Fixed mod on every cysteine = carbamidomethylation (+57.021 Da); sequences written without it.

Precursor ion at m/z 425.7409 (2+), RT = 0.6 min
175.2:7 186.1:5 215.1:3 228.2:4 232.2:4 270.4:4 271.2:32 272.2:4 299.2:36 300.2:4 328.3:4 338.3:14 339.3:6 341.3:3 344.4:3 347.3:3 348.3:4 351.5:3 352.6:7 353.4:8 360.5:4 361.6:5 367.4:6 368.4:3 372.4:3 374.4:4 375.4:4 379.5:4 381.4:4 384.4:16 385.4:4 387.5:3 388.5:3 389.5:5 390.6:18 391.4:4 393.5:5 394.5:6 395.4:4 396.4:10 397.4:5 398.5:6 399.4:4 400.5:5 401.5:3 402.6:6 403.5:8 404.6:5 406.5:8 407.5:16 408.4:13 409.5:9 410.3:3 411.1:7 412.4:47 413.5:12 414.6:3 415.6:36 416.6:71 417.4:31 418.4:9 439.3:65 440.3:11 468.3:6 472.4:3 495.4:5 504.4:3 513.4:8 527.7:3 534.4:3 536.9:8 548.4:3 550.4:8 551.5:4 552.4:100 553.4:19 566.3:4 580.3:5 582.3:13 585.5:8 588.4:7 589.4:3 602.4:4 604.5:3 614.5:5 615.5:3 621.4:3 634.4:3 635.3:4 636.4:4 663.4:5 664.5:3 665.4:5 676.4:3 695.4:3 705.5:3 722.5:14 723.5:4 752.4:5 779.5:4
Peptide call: AGGLLTYR (99%)
Formula: C38H63N11O11 | Precursor mass error: -4.2 ppm | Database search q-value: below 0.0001 | Precursor neutral mass: 849.467 Da | Residues whose order the peaks leave open: none
Identified fragments: 552.4 [y4]; 416.6 [parent-H2O²⁺]; 439.3 [y3]; 412.4 [b5]; 299.2 [b4]; 553.4 [y4 isotope]; 390.6 [y7²⁺]; 384.4 [a5]; 338.3 [y2]; 722.5 [y6]; 413.5 [b5 isotope]; 440.3 [y3 isotope]; 513.4 [b6]; 175.2 [y1]; 495.4 [b6-H2O]; 186.1 [b3]; 665.4 [y5]; 723.5 [y6 isotope]; 779.5 [y7]; 705.5 [y6-NH3]; 534.4 [y4-H2O]; 676.4 [b7]

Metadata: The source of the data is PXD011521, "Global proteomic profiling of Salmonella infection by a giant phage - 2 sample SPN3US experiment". Enzyme used for proteolysis: trypsin. Instrument: LTQ Orbitrap Velos. MS2 resolution: low (0.5 m/z tolerance).